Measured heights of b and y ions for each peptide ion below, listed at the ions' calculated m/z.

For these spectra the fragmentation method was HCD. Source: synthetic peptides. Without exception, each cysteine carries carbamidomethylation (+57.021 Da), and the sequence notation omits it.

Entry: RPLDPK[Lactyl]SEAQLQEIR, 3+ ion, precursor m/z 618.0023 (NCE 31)
175.119 89 y1
254.161 14 b2
288.203 56 y2
290.166 3 b5++
329.698 6 y5++
367.245 9 b3
390.224 11 b6++
393.727 8 y6++
417.246 32 y3
433.740 23 b7++
482.272 91 b4
498.261 27 b8++
533.780 21 b9++
545.304 100 y4
579.325 6 b5
597.809 5 b10++
637.341 1 y10++
654.351 21 b11++
658.388 69 y5
685.867 8 y11++
718.381 8 b12++
779.441 59 b6
786.447 62 y6
839.444 3 b14++
857.484 72 y7
866.473 15 b7
986.527 19 y8
995.516 26 b8
1066.553 16 b9
1073.559 45 y9
1194.611 15 b10
1273.675 1 y10

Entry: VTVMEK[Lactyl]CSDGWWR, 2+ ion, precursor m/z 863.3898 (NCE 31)
175.119 100 y1
201.123 42 b2
300.192 41 b3
361.198 17 y2
431.232 13 b4
504.230 2 b8++
561.744 14 b9++
583.756 11 y8++
604.299 40 y4
713.798 7 y10++
719.326 22 y5
760.391 6 b6
806.358 34 y6
1122.481 2 b9

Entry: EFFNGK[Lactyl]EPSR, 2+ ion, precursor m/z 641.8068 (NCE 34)
175.119 24 y1
262.151 5 y2
277.118 32 b2
344.685 1 y5++
359.204 99 y3
373.196 1 y6++
424.187 2 b3
430.217 1 y7++
488.246 49 y4
503.751 1 y8++
577.285 1 y9++
595.251 1 b5
688.362 23 y5
745.384 97 y6
859.427 100 y7
1006.495 81 y8
1153.564 2 y9

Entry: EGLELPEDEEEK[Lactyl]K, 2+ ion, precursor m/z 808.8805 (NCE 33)
147.113 2 y1
187.071 14 b2
300.155 14 b3
347.229 10 y2
429.198 15 b4
476.271 6 y3
538.243 10 y8++
542.282 2 b5
594.785 3 y9++
605.314 4 y4
734.357 6 y5
849.384 7 y6
978.426 5 y7
1075.479 100 y8
1188.563 16 y9
1317.606 5 y10
1430.690 1 y11

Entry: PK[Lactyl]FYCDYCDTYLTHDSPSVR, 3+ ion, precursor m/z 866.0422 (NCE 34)
175.119 33 y1
274.187 2 y2
298.176 94 b2
361.219 3 y3
399.199 25 y7++
445.245 42 b3
449.723 15 y8++
458.272 31 y4
506.265 5 y9++
545.304 100 y5
587.796 6 y10++
608.308 17 b4
638.320 10 y11++
660.331 56 y6
695.833 4 y12++
775.849 3 y13++
797.390 65 y7
898.438 96 y8
1011.522 56 y9
1174.585 28 y10
1275.633 24 y11
1390.660 23 y12

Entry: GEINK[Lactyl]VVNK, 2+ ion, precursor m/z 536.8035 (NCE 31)
147.113 37 y1
187.071 87 b2
230.150 1 y4++
261.156 72 y2
300.155 13 b3
330.208 2 y5++
360.224 58 y3
387.229 12 y6++
414.198 5 b4
443.771 21 y7++
459.293 44 y4
508.293 1 y8++
614.314 12 b5
659.409 50 y5
713.383 5 b6
773.452 100 y6
812.451 2 b7
886.536 43 y7
926.494 1 b8

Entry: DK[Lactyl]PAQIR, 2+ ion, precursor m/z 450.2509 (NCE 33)
175.119 9 y1
288.203 7 y2
292.679 6 y5++
316.150 5 b2
392.737 1 y6++
413.203 1 b3
416.262 4 y3
487.299 8 y4
584.352 100 y5

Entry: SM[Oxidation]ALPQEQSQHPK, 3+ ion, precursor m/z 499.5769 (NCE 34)
147.113 11 y1
235.075 58 b2
244.166 76 y2
306.112 91 b3
381.224 21 y3
419.196 50 b4
509.283 9 y4
516.249 9 b5
539.767 100 y9++
596.309 63 y10++
596.315 63 y5
644.307 5 b6
724.374 26 y6
853.416 49 y7
981.475 11 y8
1078.528 21 y9

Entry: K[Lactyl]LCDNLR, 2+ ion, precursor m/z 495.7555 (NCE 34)
175.119 69 y1
288.203 20 y2
314.207 36 b2
402.246 100 y3
517.273 77 y4

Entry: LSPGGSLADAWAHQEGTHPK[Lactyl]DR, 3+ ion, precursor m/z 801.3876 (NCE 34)
175.119 52 y1
201.123 26 b2
290.146 6 y2
362.690 8 y5++
412.219 16 b5
441.725 4 y7++
499.251 4 b6
570.276 9 y9++
587.315 100 y4
638.805 40 y10++
674.324 22 y11++
724.374 19 y5
767.363 20 y12++
802.882 53 y13++
825.421 10 y6
860.395 41 y14++
882.443 47 y7
895.914 79 y15++
952.456 38 y16++
995.972 18 y17++
1011.485 48 y8
1024.483 36 y18++
1052.993 98 y19++
1101.520 45 y20++
1139.544 44 y9
1276.603 40 y10
1347.640 21 y11
1533.719 6 y12
1604.756 7 y13

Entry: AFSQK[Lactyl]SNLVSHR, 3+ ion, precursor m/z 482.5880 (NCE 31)
156.593 3 y2++
175.119 100 y1
200.109 2 y3++
219.113 24 b2
249.643 2 y4++
306.145 2 b3
306.185 1 y5++
399.210 54 y3
406.722 1 y7++
498.278 48 y4
506.780 16 y8++
567.793 2 b10++
570.810 2 y9++
611.362 9 y5
614.326 26 y10++
636.323 1 b11++
725.405 5 y6
812.437 13 y7
835.394 1 b7
948.479 1 b8
1012.553 14 y8